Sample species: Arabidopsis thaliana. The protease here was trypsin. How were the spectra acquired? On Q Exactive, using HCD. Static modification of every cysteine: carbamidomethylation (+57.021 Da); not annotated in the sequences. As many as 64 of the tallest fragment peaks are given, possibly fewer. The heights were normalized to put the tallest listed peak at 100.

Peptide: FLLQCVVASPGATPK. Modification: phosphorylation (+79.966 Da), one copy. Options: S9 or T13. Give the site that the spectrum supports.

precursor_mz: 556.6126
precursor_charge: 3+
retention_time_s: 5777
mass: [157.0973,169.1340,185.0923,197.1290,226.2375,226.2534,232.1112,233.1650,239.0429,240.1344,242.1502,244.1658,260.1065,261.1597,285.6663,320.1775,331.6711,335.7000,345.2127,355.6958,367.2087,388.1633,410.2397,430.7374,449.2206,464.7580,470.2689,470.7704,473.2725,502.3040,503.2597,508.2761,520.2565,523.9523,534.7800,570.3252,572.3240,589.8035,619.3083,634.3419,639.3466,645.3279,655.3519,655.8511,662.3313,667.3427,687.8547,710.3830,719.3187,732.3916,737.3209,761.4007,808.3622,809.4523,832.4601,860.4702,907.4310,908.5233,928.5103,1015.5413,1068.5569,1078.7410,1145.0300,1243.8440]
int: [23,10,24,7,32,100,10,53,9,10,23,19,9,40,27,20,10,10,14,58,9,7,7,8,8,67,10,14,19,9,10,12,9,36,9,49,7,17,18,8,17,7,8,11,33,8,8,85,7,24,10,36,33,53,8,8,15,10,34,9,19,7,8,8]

S9 accounts for y6++ at 285.6663, y5 at 473.2725 and y6 at 570.3252, which T13 cannot do. Answer: S9 (FLLQCVVAS(+79.97)PGATPK).

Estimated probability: 99%
Matched peaks: y2 244.1658, y3 345.2127, y5 473.2725, y6 570.3252, y6++ 285.6663, y7 737.3209, y8 808.3622, y9 907.4310, b2 261.1597, b4 502.3040, b5 662.3313, b6 761.4007, b7 860.4702, y7-H3PO4 639.3466, y7-H2O 719.3187, y7-H3PO4++ 320.1775, y8-H3PO4 710.3830, y8-H3PO4++ 355.6958, y9-H3PO4 809.4523, y10-H3PO4 908.5233, y11-H3PO4 1068.5569, y11-H3PO4++ 534.7800, y13-H3PO4++ 655.3519, a2 233.1650, a5 634.3419, precursor-H3PO4+++ 523.9523, int(CV-CO) 232.1112, int(AS(+79.97)) 239.0429, int(LQ) 242.1502, int(CV) 260.1065, int(QCV) 388.1633, y13-H3PO4++ M+1 655.8511